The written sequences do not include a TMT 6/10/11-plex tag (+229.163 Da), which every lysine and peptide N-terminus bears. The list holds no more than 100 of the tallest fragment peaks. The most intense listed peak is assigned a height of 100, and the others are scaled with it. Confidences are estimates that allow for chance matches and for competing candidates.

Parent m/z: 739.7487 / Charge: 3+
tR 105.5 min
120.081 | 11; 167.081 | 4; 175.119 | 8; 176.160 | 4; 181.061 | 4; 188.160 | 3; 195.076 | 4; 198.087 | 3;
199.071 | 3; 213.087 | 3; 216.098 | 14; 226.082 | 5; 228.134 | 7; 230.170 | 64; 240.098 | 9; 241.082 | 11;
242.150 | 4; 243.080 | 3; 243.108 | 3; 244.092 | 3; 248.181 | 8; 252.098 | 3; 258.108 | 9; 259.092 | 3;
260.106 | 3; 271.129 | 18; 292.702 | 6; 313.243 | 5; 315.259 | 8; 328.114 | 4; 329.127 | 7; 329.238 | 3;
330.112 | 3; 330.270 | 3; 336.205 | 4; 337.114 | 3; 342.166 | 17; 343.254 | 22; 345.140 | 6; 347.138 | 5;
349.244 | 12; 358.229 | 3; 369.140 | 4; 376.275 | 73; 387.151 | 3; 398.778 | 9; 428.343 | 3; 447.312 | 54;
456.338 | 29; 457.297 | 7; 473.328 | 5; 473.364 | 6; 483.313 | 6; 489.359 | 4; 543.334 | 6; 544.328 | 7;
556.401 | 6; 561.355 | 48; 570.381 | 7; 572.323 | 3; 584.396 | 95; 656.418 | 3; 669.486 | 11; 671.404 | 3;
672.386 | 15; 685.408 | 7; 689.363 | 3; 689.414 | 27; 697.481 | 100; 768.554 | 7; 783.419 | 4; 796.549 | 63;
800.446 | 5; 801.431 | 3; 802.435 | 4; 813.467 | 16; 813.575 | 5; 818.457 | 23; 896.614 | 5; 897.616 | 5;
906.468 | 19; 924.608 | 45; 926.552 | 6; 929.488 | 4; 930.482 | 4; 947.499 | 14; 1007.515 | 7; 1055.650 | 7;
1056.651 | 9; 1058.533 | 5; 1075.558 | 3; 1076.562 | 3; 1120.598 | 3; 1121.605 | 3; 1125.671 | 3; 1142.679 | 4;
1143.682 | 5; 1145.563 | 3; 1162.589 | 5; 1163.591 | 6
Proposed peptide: LLQLVQMSQEEQNAK
Estimated probability: 0.99
Mods: only the fixed ones
Molecular formula: C90[13C]8H167N23[15N]2O30S
Calculated mass: 2216.2240 Da
Mass error: +0.1 ppm
Source protein: Bruchpilot, isoform N (brp, A0ACD4DAP6)
Protein's organism: Drosophila melanogaster
Observed mass: 2216.224 Da
Order taken from the database: none
Marked peaks: 198.087 (int SQ-H2O), 216.098 (int SQ), 228.134 (int VQ), 230.170 (cleaved tag), 240.098 (int QE-H2O), 241.082 (int EE-H2O), 242.150 (int LQ), 243.108 (int QN), 258.108 (int QE), 259.092 (int EE), 260.106 (int QM), 315.259 (a1), 329.127 (int QMS-H2O), 343.254 (b1), 345.140 (int SQE), 347.138 (int QMS), 369.140 (int QEE-H2O), 376.275 (y1), 387.151 (int QEE), 428.343 (a2), 447.312 (y2), 456.338 (b2), 544.328 (y3-NH3), 556.401 (a3), 561.355 (y3), 584.396 (b3), 669.486 (a4), 671.404 (y4-H2O), 672.386 (y4-NH3), 689.414 (y4), 697.481 (b4), 768.554 (a5), 796.549 (b5), 800.446 (y5-H2O), 801.431 (y5-NH3), 818.457 (y5), 896.614 (a6), 897.616 (a6 isotope), 924.608 (b6), 929.488 (y6-H2O), 947.499 (y6), 1055.650 (b7), 1056.651 (b7 isotope), 1058.533 (y7-NH3), 1075.558 (y7), 1076.562 (y7 isotope), 1142.679 (b8), 1143.682 (b8 isotope), 1145.563 (y8-NH3), 1162.589 (y8), 1163.591 (y8 isotope)

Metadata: Species sampled: Drosophila melanogaster. The sample: run type: fraction series; strain: w1118; material: thorax (skeletal muscle), male; mixed conditions: age 1 week and 8 weeks; fraction: 11. Digestion of the proteins employed trypsin. The spectra come from Orbitrap Fusion, and fragmentation was by HCD.